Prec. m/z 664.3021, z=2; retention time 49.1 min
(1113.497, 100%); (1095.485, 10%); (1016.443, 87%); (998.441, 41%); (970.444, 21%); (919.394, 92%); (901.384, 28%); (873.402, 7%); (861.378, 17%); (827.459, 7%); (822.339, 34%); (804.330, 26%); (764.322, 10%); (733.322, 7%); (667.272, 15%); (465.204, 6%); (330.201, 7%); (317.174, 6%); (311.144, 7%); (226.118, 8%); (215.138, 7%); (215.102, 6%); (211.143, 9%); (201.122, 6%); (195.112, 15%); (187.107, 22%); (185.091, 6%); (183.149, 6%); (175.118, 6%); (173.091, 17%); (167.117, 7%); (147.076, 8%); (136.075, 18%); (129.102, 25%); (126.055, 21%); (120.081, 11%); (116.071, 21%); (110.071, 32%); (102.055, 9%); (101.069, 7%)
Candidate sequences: {"DVPPPPMEPDHP": "99%"}
PTMs: none
Chemical formula: C59H86N14O19S
Calculated mass: 1326.5914 Da
Precursor error: -1.3 ppm
Backbone bonds with an ion: 6 of 11
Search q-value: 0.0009
Species: Mus musculus
Precursor neutral mass: 1326.590 Da
Explained peaks: y_10 1113.497, y_8 919.394, y_9 1016.443, y_9-18 998.441, y_7 822.339, imm. H 110.071, y_8-18 901.384, y_7-18 804.330, a_2 187.107, y_1 116.071, internal-PPMEPD 667.272, internal-PP 195.112, y_10-18 1095.485, imm. E 102.055, internal-PP-28 167.117, y_4 465.204, b_2 215.102

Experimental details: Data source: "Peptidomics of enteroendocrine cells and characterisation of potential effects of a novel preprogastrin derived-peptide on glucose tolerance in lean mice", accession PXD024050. In terms of species, the sample is from Mus musculus. Sample preparation did not include digestion with a protease. The instrument was Q Exactive.